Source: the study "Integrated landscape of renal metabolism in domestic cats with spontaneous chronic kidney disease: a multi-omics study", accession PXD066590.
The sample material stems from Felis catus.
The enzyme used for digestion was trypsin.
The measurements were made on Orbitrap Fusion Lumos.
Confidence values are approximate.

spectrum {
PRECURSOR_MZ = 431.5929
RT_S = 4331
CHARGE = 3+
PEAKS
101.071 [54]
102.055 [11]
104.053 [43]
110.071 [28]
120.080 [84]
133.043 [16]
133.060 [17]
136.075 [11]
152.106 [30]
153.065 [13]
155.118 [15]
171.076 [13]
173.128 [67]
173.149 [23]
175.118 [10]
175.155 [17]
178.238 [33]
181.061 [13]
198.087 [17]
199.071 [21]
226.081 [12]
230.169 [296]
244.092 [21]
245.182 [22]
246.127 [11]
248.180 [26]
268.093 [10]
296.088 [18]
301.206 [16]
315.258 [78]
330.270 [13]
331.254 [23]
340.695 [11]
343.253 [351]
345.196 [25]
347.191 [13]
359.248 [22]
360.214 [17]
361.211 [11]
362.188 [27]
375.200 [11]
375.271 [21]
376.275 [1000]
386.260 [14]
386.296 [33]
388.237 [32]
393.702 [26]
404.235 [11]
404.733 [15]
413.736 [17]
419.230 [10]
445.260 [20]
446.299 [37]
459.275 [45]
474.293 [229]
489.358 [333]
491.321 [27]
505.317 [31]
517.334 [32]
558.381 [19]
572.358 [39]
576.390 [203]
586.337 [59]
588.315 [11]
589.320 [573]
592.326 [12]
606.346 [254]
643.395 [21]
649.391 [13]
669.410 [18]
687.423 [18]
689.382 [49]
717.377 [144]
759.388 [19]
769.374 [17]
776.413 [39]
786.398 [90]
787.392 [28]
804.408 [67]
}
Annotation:
mz,ion
376.275,y1
489.358,y2
245.182,y2(2+)
576.390,y3
343.253,b1
474.293,b2
589.320,b3
717.377,b4
804.408,b5
359.248,y1-NH3
558.381,y3-H2O
687.423,y4-NH3
786.398,b5-H2O
315.258,a1
446.299,a2
689.382,a4
776.413,a5
244.092,internal-DQ
101.071,Q immonium
104.053,M immonium
230.169,tag ion
ID: (tmt)-LMDQSLK(tmt) (prob. 0.95)
Modifications: a TMT 6/10/11-plex tag on the N-terminus and a TMT 6/10/11-plex tag on K7
Formula: C51[13C]8H103N11[15N]2O16S
Calculated monoisotopic mass: 1291.7576 Da
Precursor error: -0.5 ppm
Explained intensity: 71%
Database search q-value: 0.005
Taxon: Felis catus
Order not fixed by the main ion series: none